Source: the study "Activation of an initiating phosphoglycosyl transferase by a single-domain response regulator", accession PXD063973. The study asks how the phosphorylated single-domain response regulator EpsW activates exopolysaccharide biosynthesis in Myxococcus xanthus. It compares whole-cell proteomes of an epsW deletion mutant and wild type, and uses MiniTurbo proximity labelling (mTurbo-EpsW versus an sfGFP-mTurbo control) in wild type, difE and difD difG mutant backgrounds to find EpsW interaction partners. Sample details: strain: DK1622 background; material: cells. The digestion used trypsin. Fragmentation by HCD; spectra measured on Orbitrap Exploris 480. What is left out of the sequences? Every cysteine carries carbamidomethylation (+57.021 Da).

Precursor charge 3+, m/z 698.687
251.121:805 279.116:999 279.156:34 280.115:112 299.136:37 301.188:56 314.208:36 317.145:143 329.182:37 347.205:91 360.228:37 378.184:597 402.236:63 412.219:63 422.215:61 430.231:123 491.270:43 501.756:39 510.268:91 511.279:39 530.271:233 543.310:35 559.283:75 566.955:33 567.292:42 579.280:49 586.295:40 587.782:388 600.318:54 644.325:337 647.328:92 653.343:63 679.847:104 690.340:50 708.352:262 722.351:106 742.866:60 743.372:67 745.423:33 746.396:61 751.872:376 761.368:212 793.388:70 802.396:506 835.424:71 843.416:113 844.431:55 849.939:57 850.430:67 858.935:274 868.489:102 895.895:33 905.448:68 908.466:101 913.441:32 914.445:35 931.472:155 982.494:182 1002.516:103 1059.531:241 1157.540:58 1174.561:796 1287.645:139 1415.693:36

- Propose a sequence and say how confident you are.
  MFVLTSGAIN[+0.9840]GAAVNHYATR
ID confidence: very high, 99%

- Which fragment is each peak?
  a2 (251.121) | b2 (279.116) | internal VLT (314.208) | internal TSGA (317.145) | internal SGAI (329.182) | y3 (347.205) | internal FVL (360.228) | b3 (378.184) | y7-NH3 2+ (422.215) | b4 (491.270) | y9 2+ (501.756) | y4 (510.268) | y10 2+ (530.271) | y11-NH3 2+ (579.280) | y11 2+ (587.782) | y12 2+ (644.325) | y5 (647.328) | y13 2+ (679.847) | y14 2+ (708.352) | y15-H2O 2+ (742.866) | y15-H2O 2+ isotope (743.372) | y15 2+ (751.872) | y6 (761.368) | y16-H2O 2+ (793.388) | y16 2+ (802.396) | y7-NH3 (843.416) | y17-H2O 2+ (849.939) | y17-NH3 2+ (850.430) | y17 2+ (858.935) | y18 2+ (908.466) | y8-NH3 (914.445) | y8 (931.472) | y9 (1002.516) | y10 (1059.531) | y11-NH3 (1157.540) | y11 (1174.561) | y12 (1287.645) | y14 (1415.693)

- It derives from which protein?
  Uncharacterized protein (MXAN_0159, Q1DFY1), residues 94 to 113.

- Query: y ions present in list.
  y3, y4, y5, y6, y8, y9, y10, y11, y12, y13, y14, y15, y16, y17 and y18.

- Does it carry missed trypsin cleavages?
  Missed sites: 0.

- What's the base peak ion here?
  Peak at m/z 279.116, assigned b2: the first 2 residues (MF), charge 1+.